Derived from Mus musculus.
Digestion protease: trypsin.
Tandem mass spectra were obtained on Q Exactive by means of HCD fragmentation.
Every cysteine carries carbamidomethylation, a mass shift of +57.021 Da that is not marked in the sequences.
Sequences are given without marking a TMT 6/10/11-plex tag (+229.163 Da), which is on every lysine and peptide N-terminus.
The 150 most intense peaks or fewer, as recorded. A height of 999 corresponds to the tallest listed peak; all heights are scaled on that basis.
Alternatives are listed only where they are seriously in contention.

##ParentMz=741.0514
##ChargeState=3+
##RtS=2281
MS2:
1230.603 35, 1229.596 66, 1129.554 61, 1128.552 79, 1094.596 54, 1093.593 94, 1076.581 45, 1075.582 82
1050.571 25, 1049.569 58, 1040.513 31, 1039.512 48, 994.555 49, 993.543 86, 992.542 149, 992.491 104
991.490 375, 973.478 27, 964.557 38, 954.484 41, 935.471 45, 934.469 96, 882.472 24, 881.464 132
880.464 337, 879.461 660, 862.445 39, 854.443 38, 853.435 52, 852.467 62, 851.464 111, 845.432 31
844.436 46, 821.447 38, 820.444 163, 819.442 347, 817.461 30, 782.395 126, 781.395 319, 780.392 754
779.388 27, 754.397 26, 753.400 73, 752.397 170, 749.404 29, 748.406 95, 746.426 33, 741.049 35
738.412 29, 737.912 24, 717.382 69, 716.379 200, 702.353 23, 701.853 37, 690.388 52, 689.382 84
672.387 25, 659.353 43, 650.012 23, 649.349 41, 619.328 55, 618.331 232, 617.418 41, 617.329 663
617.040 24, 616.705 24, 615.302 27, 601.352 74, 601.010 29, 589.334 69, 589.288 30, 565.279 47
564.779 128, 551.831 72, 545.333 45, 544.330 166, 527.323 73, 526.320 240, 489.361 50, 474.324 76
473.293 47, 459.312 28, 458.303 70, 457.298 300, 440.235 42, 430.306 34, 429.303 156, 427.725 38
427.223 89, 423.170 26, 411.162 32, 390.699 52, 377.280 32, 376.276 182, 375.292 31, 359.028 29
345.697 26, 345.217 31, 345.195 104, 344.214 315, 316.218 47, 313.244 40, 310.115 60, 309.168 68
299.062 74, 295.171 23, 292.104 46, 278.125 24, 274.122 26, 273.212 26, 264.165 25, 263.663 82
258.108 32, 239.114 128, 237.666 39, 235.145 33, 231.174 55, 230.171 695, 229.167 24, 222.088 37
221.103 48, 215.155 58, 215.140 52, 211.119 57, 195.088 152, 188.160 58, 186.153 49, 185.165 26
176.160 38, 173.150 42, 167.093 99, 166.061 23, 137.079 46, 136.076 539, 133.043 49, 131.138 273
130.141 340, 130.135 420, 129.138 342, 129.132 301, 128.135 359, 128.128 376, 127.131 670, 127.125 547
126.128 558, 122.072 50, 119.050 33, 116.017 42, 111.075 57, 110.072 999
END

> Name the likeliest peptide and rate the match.
NICYVITHGDAKDQE [99%]

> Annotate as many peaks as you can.
* 110.072 = Imm-H
* 111.075 = Imm-H isotope
* 126.128 = reporter
* 127.125 = reporter
* 127.131 = reporter
* 128.128 = reporter
* 128.135 = reporter
* 129.132 = reporter
* 129.138 = reporter
* 130.135 = reporter
* 130.141 = reporter
* 131.138 = reporter
* 133.043 = Imm-C(cam)
* 136.076 = Imm-Y
* 137.079 = Imm-Y isotope
* 167.093 = int(HG-CO)
* 195.088 = int(HG)
* 211.119 = int(TH-CO)
* 215.140 = int(IT)
* 221.103 = int(TH-H2O)
* 230.171 = cleaved tag
* 231.174 = cleaved tag isotope
* 239.114 = int(TH)
* 258.108 = y2-H2O
* 274.122 = int(IC)
* 310.115 = int(HGD)
* 316.218 = a1
* 344.214 = b1
* 345.217 = b1 isotope
* 411.162 = int(THGD)
* 423.170 = int(CYV)
* 429.303 = a2
* 430.306 = a2 isotope
* 457.298 = b2
* 458.303 = b2 isotope
* 473.293 = int(KD)
* 544.330 = int(DAK)
* 545.333 = int(DAK) isotope
* 564.779 = y8++
* 565.279 = y8++ isotope
* 589.334 = a3
* 601.352 = int(KDQ)
* 615.302 = y9++
* 617.329 = b3
* 618.331 = b3 isotope
* 659.353 = int(DAKD)
* 672.387 = int(AKDQ)
* 701.853 = b10++
* 702.353 = b10++ isotope
* 741.049 = p+++
* 748.406 = y4
* 749.404 = y4 isotope
* 752.397 = a4
* 753.400 = a4 isotope
* 754.397 = a4 2nd isotope
* 780.392 = b4
* 781.395 = b4 isotope
* 782.395 = b4 2nd isotope
* 819.442 = y5
* 820.444 = y5 isotope
* 821.447 = y5 2nd isotope
* 851.464 = a5
* 852.467 = a5 isotope
* 879.461 = b5
* 880.464 = b5 isotope
* 881.464 = b5 2nd isotope
* 882.472 = b5 3rd isotope
* 934.469 = y6
* 935.471 = y6 isotope
* 973.478 = y7-H2O
* 991.490 = y7
* 992.491 = y7 isotope
* 992.542 = b6
* 993.543 = b6 isotope
* 1075.582 = b7-H2O
* 1076.581 = b7-H2O isotope
* 1093.593 = b7
* 1094.596 = b7 isotope
* 1128.552 = y8
* 1129.554 = y8 isotope
* 1229.596 = y9
* 1230.603 = y9 isotope